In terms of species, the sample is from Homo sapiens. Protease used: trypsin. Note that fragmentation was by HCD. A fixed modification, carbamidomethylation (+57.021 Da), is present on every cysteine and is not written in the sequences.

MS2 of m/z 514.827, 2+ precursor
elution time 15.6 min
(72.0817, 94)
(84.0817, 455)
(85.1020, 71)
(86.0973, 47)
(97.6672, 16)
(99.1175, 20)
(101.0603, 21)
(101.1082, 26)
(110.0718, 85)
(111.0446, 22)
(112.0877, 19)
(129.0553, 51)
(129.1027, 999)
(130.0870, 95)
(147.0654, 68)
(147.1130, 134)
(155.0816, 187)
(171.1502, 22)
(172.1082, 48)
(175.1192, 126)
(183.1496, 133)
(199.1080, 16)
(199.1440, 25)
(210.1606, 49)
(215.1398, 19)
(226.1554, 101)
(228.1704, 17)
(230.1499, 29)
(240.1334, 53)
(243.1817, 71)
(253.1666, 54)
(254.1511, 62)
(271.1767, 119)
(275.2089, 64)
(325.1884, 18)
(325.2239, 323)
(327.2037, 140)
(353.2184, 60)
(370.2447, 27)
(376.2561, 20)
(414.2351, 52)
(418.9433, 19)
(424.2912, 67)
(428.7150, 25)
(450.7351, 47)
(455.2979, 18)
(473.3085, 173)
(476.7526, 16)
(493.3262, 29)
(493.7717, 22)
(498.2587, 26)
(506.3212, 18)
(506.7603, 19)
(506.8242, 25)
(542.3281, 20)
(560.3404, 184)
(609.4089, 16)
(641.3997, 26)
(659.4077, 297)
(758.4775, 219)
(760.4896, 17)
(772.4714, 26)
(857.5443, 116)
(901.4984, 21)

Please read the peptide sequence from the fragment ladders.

Neutral precursor mass: 1027.639 Da, from m/z 514.827 at charge 2+.

y ladder as read from the C-terminus, with water plus a proton (19.018) as the base:
y1 147.1130: +128.0952 = K
y2 275.2089: +128.0959 = K
y3 376.2561: +101.0472 = T
y4 473.3085: +97.0524 = P
y5 560.3404: +87.0319 = S
y6 659.4077: +99.0673 = V
y7 758.4775: +99.0698 = V
y8 857.5443: +99.0668 = V
Last y ion to whole peptide (MH+): 171.10 = K with the terminal +43.01

b-ion ladder, read starting at the N-terminus, from a single proton (1.007):
b1 172.1082: +171.1009 = K with the terminal +43.01
b2 271.1767: +99.0685 = V
b3 370.2447: +99.0680 = V

It matches [Carbamyl]-KVVVSPTKK, which is 1027.639 Da by calculation.

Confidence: near certain
Peaks accounted for: Imm-V at 72.0817; Imm-K-NH3 at 84.0817; Imm-K at 101.1082; y(1)-H2O at 129.1027; y(1)-NH3 at 130.0870; y(1) at 147.1130; b(1) at 172.1082; b(4)-H2O^2 at 226.1554; a(2) at 243.1817; b(2)-H2O at 253.1666; b(2)-NH3 at 254.1511; b(2) at 271.1767; y(2) at 275.2089; b(6)^2 at 327.2037; b(3)-NH3 at 353.2184; b(3) at 370.2447; y(3) at 376.2561; int SPTK at 414.2351; y(4)-H2O at 455.2979; y(4) at 473.3085; y(5)-H2O at 542.3281; y(5) at 560.3404; y(6)-H2O at 641.3997; y(6) at 659.4077; y(7) at 758.4775; y(8) at 857.5443